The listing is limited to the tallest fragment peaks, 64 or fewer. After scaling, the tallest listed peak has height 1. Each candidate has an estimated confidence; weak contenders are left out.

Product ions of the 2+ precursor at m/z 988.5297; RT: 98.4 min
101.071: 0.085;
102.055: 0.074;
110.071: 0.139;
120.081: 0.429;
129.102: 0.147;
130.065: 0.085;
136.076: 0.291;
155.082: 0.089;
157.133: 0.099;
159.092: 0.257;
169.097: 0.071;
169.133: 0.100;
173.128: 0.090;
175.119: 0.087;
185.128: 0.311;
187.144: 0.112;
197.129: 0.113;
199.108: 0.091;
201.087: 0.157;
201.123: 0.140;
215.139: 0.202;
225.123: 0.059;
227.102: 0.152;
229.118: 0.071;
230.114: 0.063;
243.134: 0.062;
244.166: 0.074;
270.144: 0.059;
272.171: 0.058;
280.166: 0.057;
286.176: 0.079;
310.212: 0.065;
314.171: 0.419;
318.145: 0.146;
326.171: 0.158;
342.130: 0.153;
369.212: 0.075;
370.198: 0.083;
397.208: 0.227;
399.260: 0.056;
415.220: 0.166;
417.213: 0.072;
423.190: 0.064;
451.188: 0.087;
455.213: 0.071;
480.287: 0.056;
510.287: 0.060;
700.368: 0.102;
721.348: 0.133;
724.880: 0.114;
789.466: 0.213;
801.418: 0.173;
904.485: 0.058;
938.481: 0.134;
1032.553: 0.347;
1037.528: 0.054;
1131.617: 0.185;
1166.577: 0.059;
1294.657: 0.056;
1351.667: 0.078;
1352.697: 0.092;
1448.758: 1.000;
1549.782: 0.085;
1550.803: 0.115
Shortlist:
- IAELTPGYVGADLMALVSR: 99%
Modified residues: none
Monoisotopic mass: 1975.0448 Da
Share of listed intensity explained: 44%
Protein match: Smallminded, isoform A (smid, Q9VS62)
Location: 448-466
Observed mass: 1975.045 Da
Fragment annotation: 175.119 y1 | 789.466 y7 | 904.485 y8 | 1032.553 y10 | 1131.617 y11 | 1294.657 y12 | 1448.758 y14 | 724.880 y14^2+ | 1549.782 y15 | 185.128 b2 | 314.171 b3 | 510.287 b5-18 | 157.133 a2 | 286.176 a3 | 318.145 int. PGY | 369.212 int. LTPG | 415.220 int. AELT | 417.213 int. PGYV | 102.055 Imm-E | 136.076 Imm-Y

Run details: Organism: Drosophila melanogaster. Protein cleavage by trypsin. Fragmentation: HCD; instrument: Q Exactive.